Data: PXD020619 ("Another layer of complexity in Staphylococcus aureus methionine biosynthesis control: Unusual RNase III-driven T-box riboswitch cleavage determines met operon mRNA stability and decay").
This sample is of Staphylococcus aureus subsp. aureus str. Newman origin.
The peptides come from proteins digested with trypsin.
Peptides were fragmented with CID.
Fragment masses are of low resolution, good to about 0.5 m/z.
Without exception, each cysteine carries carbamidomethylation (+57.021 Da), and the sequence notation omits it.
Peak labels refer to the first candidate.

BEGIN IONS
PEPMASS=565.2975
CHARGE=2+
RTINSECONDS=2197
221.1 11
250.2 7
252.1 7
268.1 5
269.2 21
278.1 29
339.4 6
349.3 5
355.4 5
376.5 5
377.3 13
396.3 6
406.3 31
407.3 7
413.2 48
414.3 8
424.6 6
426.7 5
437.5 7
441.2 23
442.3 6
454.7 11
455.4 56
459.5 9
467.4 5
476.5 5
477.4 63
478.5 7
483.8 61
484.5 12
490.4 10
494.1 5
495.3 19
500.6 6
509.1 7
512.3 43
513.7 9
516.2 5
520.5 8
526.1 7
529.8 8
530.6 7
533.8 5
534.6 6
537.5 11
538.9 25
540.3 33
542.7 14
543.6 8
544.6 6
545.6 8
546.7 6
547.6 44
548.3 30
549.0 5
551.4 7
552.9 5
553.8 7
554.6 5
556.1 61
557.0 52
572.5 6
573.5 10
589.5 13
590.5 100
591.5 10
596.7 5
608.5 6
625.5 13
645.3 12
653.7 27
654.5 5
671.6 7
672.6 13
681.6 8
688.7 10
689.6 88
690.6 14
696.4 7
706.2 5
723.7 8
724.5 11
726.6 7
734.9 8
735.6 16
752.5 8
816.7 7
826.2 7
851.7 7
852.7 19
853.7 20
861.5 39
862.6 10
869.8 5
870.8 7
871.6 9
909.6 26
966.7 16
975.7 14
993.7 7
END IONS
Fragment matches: y_2 +NK[+8.0142] (269.2), y_3 +H (406.3), y_4 +A (477.4), y_5 +L (590.5), y_6 +V (689.6), y_7 +Y (852.7), y_8 +G (909.6), y_8++ (455.4), y_9 +G (966.7), y_9++ (483.8), b_2 +YG (221.1), b_3 +G (278.1), b_4 +Y (441.2), b_5 +V (540.3), b_7 +LA (724.5), b_8 +H (861.5), a_3 (250.2), a_6 (625.5), precursor-H2O++ (556.1), y_3 iso1 (407.3), b_4 iso1 (442.3), y_4 iso1 (478.5), y_5 iso1 (591.5), y_6 iso1 (690.6), b_8 iso1 (862.6)
Call: YGGYVLAHNK[+8.0142] 99%
Bond coverage: 8 of 9; From protein: Phosphoglucosamine mutase (glmM, A6QJ02); Organism: Staphylococcus aureus; Order not fixed by the main ion series: N9-K10